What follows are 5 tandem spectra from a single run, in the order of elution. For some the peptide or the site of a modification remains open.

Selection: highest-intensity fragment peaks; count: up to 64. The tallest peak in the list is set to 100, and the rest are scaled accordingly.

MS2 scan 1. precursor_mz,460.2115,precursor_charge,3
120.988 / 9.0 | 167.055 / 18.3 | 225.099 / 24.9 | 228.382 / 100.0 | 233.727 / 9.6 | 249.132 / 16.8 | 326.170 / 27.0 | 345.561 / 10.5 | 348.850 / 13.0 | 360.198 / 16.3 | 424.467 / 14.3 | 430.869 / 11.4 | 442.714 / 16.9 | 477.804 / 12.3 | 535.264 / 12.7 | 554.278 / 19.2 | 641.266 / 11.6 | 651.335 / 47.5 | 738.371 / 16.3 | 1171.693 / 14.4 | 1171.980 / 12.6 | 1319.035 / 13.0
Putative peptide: HSSGSGQSPGHGQR
Assignment confidence: 90%
Backbone bonds with an ion: 6 of 13
Protein match: Hornerin (HRNR, Q86YZ3)
Neutral mass: 1377.613 Da
Residues whose order the peaks leave open: H1-S2, S3-Q7, G12-R14
Peak labels: [(225.099, "b2"), (249.132, "y4^2"), (326.170, "y6^2"), (360.198, "y3"), (554.278, "y5"), (641.266, "b7"), (651.335, "y6"), (738.371, "y7")]

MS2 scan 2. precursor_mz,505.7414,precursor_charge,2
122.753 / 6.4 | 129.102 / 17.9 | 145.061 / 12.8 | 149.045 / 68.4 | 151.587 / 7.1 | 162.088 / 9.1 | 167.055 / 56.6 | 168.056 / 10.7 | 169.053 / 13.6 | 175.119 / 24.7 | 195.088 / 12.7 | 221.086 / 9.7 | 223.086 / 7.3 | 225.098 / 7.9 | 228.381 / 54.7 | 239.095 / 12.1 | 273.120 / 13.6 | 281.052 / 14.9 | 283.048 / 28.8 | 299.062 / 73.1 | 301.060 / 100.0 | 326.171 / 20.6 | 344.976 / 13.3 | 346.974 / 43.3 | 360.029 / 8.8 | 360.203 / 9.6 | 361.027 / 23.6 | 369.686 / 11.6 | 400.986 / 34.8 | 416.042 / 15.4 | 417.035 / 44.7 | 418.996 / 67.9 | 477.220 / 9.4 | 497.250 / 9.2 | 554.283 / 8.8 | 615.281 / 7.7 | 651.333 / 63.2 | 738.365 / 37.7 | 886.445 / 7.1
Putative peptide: SGQSPGHGQR
Assignment confidence: 99%
Backbone bonds with an ion: 6 of 9
Protein match: Hornerin (HRNR, Q86YZ3)
Neutral mass: 1009.468 Da
Residues whose order the peaks leave open: S1-G2, G6-H7, G8-Q9
Peak labels: [(145.061, "b2"), (175.119, "y1"), (273.120, "b3"), (326.171, "y6^2"), (360.203, "y3"), (369.686, "y7^2"), (477.220, "internal PGHGQ"), (554.283, "y5"), (651.333, "y6"), (738.365, "y7")]

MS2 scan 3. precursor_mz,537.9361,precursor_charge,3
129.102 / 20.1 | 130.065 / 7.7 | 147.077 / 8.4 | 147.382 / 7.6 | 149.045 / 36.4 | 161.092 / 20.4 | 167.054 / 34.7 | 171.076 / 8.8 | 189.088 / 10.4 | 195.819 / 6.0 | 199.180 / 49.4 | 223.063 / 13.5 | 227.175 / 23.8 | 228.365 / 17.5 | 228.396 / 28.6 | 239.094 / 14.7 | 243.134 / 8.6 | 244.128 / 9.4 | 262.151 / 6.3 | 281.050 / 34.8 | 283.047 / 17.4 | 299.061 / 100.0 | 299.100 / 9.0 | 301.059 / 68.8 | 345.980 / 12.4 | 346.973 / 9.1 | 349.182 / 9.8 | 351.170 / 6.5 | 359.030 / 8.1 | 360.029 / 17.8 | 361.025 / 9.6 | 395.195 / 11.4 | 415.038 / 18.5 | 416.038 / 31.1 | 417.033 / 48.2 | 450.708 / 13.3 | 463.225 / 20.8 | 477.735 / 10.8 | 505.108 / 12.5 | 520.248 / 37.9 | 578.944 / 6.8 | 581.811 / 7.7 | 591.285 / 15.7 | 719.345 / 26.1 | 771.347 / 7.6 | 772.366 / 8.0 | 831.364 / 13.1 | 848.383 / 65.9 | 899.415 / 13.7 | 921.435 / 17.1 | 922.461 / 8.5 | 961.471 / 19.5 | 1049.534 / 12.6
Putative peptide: TSSSSIKGSSGLGGGSSR
Assignment confidence: 99%
Backbone bonds with an ion: 10 of 17
Neutral mass: 1610.786 Da
Residues whose order the peaks leave open: T1-S2, G8-S10, G11-L12
Peak labels: [(161.092, "a2"), (171.076, "b2-H2O"), (189.088, "b2"), (262.151, "y2"), (349.182, "y3"), (463.225, "y5"), (520.248, "y6"), (581.811, "y13^2"), (719.345, "b17^2"), (921.435, "y11"), (922.461, "b10"), (961.471, "b11-H2O"), (1049.534, "y12")]

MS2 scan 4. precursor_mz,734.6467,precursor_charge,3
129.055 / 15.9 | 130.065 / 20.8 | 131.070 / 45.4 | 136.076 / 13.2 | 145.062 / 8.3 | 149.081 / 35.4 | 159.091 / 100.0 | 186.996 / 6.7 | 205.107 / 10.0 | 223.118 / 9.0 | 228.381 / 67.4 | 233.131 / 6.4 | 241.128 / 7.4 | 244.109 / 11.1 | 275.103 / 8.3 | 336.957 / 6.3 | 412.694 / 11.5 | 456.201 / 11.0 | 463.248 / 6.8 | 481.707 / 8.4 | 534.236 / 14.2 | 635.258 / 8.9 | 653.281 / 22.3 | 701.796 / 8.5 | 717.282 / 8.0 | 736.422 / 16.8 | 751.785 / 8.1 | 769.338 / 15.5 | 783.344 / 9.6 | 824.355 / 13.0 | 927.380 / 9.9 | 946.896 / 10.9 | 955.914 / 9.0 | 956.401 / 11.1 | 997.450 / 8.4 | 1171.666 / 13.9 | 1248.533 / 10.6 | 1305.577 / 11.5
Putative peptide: GRHGSGSGQSSSYGPYGSGSGWS
Assignment confidence: 80%
Neutral mass: 2200.918 Da
Peak labels: [(136.076, "imm(Y)"), (159.091, "imm(W)"), (412.694, "b9^2"), (456.201, "b10^2"), (534.236, "b12-H2O^2"), (653.281, "b14^2"), (701.796, "b15^2"), (783.344, "b16^2"), (927.380, "b20^2"), (946.896, "b21-H2O^2"), (955.914, "b21^2"), (1248.533, "b13"), (1305.577, "b14")]

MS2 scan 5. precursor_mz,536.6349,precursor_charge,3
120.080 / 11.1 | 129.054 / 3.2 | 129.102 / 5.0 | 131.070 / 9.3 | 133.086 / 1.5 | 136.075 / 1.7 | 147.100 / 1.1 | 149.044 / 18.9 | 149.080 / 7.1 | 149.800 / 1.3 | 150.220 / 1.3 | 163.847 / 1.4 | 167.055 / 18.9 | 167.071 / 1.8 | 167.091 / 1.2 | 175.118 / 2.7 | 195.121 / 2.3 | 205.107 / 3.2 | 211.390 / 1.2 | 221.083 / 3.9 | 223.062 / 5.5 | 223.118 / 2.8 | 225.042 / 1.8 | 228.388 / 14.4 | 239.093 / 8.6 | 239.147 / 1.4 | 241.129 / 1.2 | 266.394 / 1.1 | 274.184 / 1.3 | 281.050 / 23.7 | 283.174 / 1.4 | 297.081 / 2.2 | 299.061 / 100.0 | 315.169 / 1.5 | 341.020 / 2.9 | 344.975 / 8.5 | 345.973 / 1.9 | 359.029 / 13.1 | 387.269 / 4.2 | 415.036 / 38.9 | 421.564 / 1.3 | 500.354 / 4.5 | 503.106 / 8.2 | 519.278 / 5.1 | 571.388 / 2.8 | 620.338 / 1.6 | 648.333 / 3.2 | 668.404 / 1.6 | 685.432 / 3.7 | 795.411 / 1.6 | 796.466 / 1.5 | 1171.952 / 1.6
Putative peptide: KLGEYGFQNALIVR
Assignment confidence: 75%
Alternative assignments: KLGEYGFQNAILVR, 15%
Neutral mass: 1606.883 Da
Peak labels for the leading candidate: [(120.080, "imm(F)"), (136.075, "imm(Y)"), (175.118, "y1"), (274.184, "y2"), (387.269, "y3"), (500.354, "y4"), (571.388, "y5"), (620.338, "a6"), (648.333, "b6"), (668.404, "y6-NH3"), (685.432, "y6"), (796.466, "y7-NH3")]

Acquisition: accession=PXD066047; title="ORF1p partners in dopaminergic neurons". The study's record names Homo sapiens and Mus musculus. Conditions of this sample: material: differentiated dopaminergic neurons. Enzyme used for proteolysis: trypsin. The peptide ions were fragmented by HCD; the mass spectrometer was Orbitrap Exploris 480.